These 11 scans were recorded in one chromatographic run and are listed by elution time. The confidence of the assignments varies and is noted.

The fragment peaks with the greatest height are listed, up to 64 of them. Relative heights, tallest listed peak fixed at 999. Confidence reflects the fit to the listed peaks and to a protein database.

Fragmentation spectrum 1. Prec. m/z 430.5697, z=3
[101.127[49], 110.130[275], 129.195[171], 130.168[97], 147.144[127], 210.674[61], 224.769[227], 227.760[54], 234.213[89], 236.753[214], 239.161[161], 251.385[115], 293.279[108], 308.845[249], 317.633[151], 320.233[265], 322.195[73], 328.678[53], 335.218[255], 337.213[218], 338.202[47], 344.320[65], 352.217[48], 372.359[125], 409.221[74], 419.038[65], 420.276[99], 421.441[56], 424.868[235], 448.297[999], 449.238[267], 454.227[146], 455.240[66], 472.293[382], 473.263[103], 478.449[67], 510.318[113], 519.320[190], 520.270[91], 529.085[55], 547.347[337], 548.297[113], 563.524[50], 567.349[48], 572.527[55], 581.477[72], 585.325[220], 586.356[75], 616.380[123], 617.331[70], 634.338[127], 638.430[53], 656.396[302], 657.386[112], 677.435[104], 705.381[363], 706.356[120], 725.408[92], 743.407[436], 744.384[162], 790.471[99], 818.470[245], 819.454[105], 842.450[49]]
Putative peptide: RYQVSALHTSK
Probability: 75%
Interpreted peaks:
b9-NH3++	520.270
y5	585.325
b5	634.338
b6	705.381
y7-H2O	725.408
y7	743.407

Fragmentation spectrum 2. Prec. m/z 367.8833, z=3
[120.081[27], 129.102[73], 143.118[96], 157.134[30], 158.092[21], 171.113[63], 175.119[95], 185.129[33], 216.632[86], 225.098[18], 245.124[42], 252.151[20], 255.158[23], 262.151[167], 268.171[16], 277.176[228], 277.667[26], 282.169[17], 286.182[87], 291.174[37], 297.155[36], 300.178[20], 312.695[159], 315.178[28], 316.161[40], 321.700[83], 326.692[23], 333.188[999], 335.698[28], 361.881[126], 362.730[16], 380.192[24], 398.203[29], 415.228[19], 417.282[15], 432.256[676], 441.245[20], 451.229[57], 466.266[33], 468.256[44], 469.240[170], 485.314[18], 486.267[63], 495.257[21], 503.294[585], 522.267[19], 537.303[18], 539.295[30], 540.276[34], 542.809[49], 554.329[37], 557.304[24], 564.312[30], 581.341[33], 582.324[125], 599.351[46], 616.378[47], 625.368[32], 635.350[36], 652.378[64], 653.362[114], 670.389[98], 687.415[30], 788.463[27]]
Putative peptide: QGKTALAVASR
Probability: 99%
Interpreted peaks:
int(AV-CO)	143.118
int(AL-CO)	157.134
a2	158.092
int(AV)	171.113
y1	175.119
int(AL)	185.129
y4++	216.632
y2-NH3	245.124
y5++	252.151
y2	262.151
b6-H2O++	291.174
b3-NH3	297.155
b6++	300.178
y3-H2O	315.178
y3-NH3	316.161
b7-H2O++	326.692
y3	333.188
b7++	335.698
precursor-H2O+++	361.881
b4-NH3	398.203
b4	415.228
y4	432.256
b5-H2O	468.256
b5-NH3	469.240
b5	486.267
y5	503.294
b6-H2O	581.341
b6-NH3	582.324
b6	599.351
y6	616.378
b7-H2O	652.378
b7-NH3	653.362
b7	670.389
y7	687.415
y8	788.463

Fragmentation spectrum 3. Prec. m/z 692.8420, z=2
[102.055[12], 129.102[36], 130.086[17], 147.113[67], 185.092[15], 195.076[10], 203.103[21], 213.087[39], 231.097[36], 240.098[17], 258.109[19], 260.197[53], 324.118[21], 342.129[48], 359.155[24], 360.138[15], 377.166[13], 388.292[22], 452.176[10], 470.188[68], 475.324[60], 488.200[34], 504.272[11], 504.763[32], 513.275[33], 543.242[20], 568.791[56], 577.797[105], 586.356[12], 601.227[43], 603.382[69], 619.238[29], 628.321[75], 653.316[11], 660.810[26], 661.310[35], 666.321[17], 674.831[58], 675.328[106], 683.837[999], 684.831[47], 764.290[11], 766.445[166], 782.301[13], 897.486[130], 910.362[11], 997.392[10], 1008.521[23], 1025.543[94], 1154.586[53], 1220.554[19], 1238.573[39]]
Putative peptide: ETEQMYQSKLK
Probability: 99%
Interpreted peaks:
a1	102.055
y1-H2O	129.102
y1-NH3	130.086
y1	147.113
a2	203.103
b2-H2O	213.087
b2	231.097
int(EQ-H2O)	240.098
int(EQ)	258.109
y2	260.197
b3-H2O	342.129
int(TEQ)	359.155
b3	360.138
y3	388.292
b4-H2O	470.188
y4	475.324
b4	488.200
y8-H2O++	504.272
y8-NH3++	504.763
y8++	513.275
y9-H2O++	568.791
y9++	577.797
y5-NH3	586.356
b5-H2O	601.227
y5	603.382
b5	619.238
y10++	628.321
precursor-H2O++	683.837
b6-H2O	764.290
y6	766.445
b6	782.301
y7	897.486
b7	910.362
b8	997.392
y8-NH3	1008.521
y8	1025.543
y9	1154.586
b10-H2O	1220.554
b10	1238.573

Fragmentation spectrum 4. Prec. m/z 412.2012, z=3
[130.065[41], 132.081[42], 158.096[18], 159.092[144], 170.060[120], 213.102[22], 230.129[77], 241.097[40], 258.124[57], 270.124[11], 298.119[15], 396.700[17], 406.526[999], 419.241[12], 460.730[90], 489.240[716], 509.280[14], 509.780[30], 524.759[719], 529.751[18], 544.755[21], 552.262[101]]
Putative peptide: WAGGAGC(+57.02)RPFR
Probability: 99%
Interpreted peaks:
imm. W	159.092
a2	230.129
b2	258.124
y6++	396.700
precursor-NH3+++	406.526
y3	419.241
y8++	460.730
y9++	489.240
y10++	524.759

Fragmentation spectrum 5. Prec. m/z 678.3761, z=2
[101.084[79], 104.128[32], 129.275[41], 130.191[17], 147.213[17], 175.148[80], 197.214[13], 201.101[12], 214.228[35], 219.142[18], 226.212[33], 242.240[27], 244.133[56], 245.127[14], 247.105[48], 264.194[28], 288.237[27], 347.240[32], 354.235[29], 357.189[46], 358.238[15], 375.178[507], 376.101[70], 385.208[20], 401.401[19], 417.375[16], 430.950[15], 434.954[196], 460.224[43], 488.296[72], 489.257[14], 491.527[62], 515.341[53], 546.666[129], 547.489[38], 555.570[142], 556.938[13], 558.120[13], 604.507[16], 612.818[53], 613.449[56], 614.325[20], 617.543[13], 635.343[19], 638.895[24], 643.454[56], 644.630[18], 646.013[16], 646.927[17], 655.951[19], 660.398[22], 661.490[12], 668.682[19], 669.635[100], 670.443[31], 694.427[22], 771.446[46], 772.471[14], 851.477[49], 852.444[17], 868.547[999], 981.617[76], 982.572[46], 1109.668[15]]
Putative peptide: MDQLPQKNLLR
Probability: 85%
Interpreted peaks:
int(PQKNLL)	694.427
y7	868.547
y8	981.617
y9	1109.668

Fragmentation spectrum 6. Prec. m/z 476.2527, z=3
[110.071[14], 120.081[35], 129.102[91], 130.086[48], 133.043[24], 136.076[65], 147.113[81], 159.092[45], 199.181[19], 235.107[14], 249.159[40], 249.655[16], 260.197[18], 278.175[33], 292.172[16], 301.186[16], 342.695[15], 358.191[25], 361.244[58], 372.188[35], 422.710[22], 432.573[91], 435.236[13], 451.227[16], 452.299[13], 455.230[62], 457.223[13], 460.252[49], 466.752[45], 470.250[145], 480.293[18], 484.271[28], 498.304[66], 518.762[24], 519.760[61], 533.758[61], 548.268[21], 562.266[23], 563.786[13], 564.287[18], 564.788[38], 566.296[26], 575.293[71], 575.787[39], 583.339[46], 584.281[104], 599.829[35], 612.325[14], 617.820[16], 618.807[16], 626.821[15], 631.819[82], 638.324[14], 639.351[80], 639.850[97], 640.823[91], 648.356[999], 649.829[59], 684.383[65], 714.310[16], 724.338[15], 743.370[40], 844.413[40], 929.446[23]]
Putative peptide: MPRVVC(+57.02)WHTLK
Probability: 99%
Interpreted peaks:
imm. H	110.071
y1-H2O	129.102
y1-NH3	130.086
imm. C(cam)	133.043
y1	147.113
imm. W	159.092
y4++	249.655
y2	260.197
b5++	292.172
y5++	342.695
y3	361.244
b6++	372.188
y6++	422.710
y10+++	432.573
int(PRVV)	452.299
precursor-H2O+++	470.250
y4-H2O	480.293
b4	484.271
y4	498.304
b8++	533.758
b5	583.339
b9++	584.281
y9++	599.829
int(PRVVC(+57.02))	612.325
b10-H2O++	631.819
y10-H2O++	639.351
y10-H2O++ iso1	639.850
b10++	640.823
y10++	648.356
y5	684.383
b6	743.370
y6	844.413
b7	929.446

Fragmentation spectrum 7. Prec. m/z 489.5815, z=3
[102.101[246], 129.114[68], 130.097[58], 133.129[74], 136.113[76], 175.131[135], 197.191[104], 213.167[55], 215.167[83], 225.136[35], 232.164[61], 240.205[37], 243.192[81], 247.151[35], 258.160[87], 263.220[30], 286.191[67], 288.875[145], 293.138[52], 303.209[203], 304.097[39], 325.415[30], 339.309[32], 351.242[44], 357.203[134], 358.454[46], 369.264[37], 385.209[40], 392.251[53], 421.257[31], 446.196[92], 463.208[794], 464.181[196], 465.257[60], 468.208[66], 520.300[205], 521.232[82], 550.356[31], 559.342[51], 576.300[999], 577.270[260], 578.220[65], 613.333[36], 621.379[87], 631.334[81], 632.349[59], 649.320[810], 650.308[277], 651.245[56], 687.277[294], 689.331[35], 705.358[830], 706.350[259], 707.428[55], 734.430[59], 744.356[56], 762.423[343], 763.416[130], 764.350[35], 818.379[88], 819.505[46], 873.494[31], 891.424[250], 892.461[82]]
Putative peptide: KEVYEIELC(+57.02)QR
Probability: 75%
Interpreted peaks:
imm. R	129.114
y3	463.208
y4	576.300
b5	649.320

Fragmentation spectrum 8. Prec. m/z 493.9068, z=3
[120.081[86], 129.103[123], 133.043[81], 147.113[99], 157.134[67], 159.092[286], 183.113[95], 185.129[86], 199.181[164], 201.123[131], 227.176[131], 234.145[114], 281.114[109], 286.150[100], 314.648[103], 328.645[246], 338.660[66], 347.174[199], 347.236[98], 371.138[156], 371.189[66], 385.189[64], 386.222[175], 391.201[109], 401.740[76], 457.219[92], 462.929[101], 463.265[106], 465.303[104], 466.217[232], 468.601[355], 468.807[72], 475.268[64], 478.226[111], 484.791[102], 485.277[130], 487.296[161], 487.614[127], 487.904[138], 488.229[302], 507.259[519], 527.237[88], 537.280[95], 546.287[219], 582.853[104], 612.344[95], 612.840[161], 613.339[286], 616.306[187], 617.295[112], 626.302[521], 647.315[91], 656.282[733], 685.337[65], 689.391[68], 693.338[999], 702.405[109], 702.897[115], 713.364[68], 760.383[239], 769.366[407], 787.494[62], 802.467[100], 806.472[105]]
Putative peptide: EVC(+57.02)RELWC(+57.02)LSK
Probability: 99%
Interpreted peaks:
y1-H2O	129.103
imm. C(cam)	133.043
y1	147.113
imm. W	159.092
a2	201.123
y2	234.145
int(RE)	286.150
b5-H2O++	328.645
y5-NH3++	338.660
y5++	347.174
b3-H2O	371.138
b6-H2O++	385.189
b7-H2O++	478.226
precursor-H2O+++	487.904
precursor-NH3+++	488.229
y4	507.259
b4-H2O	527.237
y8-H2O++	537.280
y8++	546.287
y9-H2O++	617.295
y9++	626.302
b5-H2O	656.282
y5	693.338
b6-H2O	769.366

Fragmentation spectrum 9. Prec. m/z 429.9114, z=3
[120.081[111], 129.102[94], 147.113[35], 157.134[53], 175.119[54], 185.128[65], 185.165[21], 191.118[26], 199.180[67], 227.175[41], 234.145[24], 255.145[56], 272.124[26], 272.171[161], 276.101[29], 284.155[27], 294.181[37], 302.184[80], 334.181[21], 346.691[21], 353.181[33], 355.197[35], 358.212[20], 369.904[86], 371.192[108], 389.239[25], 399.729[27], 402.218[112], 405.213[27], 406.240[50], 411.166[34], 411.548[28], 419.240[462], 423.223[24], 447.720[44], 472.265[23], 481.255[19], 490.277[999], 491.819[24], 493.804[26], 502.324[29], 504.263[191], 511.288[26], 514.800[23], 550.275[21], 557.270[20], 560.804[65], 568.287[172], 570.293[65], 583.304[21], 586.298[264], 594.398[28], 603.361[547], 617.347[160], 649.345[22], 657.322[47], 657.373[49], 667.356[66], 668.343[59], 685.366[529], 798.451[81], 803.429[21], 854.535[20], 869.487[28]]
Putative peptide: KWPSSVLAFPR
Probability: 99%
Interpreted peaks:
imm. F	120.081
int(LA-CO)	157.134
y1	175.119
int(LA)	185.128
y2-NH3	255.145
int(PSS)	272.124
y2	272.171
y5++	302.184
b6-H2O++	334.181
int(PSSV)	371.192
b7++	399.729
y3-NH3	402.218
y3	419.240
y4-H2O	472.265
b4-H2O	481.255
y4	490.277
b5-H2O	568.287
b5	586.298
y5	603.361
a6	657.373
b6-H2O	667.356
b6-NH3	668.343
b6	685.366
b7	798.451
b8	869.487

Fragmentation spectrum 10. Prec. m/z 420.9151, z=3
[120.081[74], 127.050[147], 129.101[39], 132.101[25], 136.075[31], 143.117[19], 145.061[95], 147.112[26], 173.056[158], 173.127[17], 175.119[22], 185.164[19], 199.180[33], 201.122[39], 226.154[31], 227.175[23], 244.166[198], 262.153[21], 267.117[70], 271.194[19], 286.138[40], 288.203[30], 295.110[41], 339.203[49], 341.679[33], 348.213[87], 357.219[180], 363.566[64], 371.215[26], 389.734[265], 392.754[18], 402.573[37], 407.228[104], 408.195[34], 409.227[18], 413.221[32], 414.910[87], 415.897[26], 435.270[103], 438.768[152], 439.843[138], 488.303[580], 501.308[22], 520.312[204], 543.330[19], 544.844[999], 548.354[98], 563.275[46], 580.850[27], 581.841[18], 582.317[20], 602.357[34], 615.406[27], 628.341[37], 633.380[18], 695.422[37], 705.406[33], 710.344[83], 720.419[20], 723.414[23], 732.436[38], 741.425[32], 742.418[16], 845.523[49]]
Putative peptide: GDLVRSILYPK
Probability: 99%
Interpreted peaks:
y1-H2O	129.101
imm. Y	136.075
a2	145.061
y1	147.112
b2	173.056
int(SI-CO)	173.127
int(IL-CO)	199.180
int(SI)	201.122
y2-H2O	226.154
int(IL)	227.175
y2	244.166
b5-H2O++	262.153
b3	286.138
y9+++	363.566
b7++	371.215
y3	407.228
precursor-H2O+++	414.910
y7++	438.768
y8++	488.303
y4	520.312
y9++	544.844
y10++	602.357
b6	628.341
b7-H2O	723.414
b7	741.425

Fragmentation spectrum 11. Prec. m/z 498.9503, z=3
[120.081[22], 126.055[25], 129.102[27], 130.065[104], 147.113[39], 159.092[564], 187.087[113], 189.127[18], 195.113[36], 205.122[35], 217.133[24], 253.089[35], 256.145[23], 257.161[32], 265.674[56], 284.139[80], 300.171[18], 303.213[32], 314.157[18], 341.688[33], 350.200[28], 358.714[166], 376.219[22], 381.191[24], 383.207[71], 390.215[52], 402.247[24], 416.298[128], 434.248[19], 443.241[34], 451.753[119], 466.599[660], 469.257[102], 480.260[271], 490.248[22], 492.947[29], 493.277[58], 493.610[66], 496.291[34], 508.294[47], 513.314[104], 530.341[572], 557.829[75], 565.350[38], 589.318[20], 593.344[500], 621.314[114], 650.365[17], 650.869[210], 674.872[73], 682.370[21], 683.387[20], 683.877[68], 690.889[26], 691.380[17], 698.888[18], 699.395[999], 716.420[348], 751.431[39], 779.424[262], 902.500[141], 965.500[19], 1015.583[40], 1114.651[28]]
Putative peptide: PPWVIWWNLRK
Probability: 99%
Interpreted peaks:
y1-H2O	129.102
y1	147.113
imm. W	159.092
b2	195.113
int(PW-CO)	256.145
y4-NH3++	257.161
y4++	265.674
int(PW)	284.139
int(IW)	300.171
y2	303.213
y5-NH3++	350.200
y5++	358.714
b3	381.191
int(PWV)	383.207
y3	416.298
y9+++	434.248
y6-NH3++	443.241
y6++	451.753
y10+++	466.599
b4	480.260
precursor-H2O+++	492.947
precursor-NH3+++	493.277
precursor-NH3+++ iso1	493.610
int(PWVI)	496.291
y7++	508.294
y4-NH3	513.314
y4	530.341
y8++	557.829
a5	565.350
b5	593.344
y9++	650.869
b10++	674.872
int(PWVIW)	682.370
y10-NH3++	690.889
y10++	699.395
y5	716.420
a6	751.431
b6	779.424
y6	902.500
b7	965.500
y7	1015.583
y8	1114.651

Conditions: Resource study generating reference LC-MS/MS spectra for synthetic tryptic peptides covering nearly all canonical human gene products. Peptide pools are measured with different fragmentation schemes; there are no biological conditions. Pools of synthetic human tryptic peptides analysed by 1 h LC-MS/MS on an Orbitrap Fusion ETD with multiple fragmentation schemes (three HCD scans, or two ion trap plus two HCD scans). How were the ions fragmented? By HCD. The sample consists of synthetic peptides.